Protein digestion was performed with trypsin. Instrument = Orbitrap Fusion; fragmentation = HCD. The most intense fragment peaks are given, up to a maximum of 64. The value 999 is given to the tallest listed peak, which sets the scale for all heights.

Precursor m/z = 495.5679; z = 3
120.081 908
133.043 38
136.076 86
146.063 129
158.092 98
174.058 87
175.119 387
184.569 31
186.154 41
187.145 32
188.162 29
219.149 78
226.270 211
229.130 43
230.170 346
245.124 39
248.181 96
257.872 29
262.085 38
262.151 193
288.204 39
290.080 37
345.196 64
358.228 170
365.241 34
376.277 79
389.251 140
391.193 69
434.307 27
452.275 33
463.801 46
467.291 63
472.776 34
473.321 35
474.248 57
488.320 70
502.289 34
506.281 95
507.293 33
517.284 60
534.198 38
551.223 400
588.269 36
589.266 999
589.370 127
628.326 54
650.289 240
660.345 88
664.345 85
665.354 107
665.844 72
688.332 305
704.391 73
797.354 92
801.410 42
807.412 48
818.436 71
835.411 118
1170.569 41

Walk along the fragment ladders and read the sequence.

The neutral mass of the precursor (m/z 495.5679, 3+) is 1483.682 Da.

With water plus a proton (19.018) as the starting point, the y ladder from the C-terminus reads:
y1 175.119: +156.101 = R
y2 262.151: +87.032 = S
y3 391.193: +129.042 = E
y4 551.223: +160.030 = C(+57.02)
y5 650.289: +99.066 = V
y6 797.354: +147.065 = F
How far from the last y ion to MH+? 687.34 = a gap (residues unknown)

b ladder, starting at 1.007 for a proton, read from the N-terminus:
b1 345.196: +344.189 = D with the terminal +229.16
b3 589.266: +244.070 = tentatively D + E, or M(+15.99) + P, order unknown
b4 688.332: +99.066 = V
b5 835.411: +147.079 = F

These singly charged ions give only part of the sequence: (+229.16)-D{244.070}VFVC(+57.02)ESR.

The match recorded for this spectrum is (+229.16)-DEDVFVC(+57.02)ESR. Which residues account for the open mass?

ED accounts for the 244.070 gap (calc. 244.070).
The peptide's calculated mass is 1483.682 Da.

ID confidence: 0.99
Annotation: {"imm. F": 120.081, "imm. C(cam)": 133.043, "y1-NH3+": 158.092, "y1+": 175.119, "tag ion": 230.170, "y2-NH3+": 245.124, "int. C(+57.02)E-CO": 262.085, "y2+": 262.151, "int. C(+57.02)E": 290.080, "b1+": 345.196, "y3+": 391.193, "y4-NH3+": 534.198, "y4+": 551.223, "b3+": 589.266, "y5+": 650.289, "b4+": 688.332, "y6+": 797.354, "a5+": 807.412, "b5+": 835.411}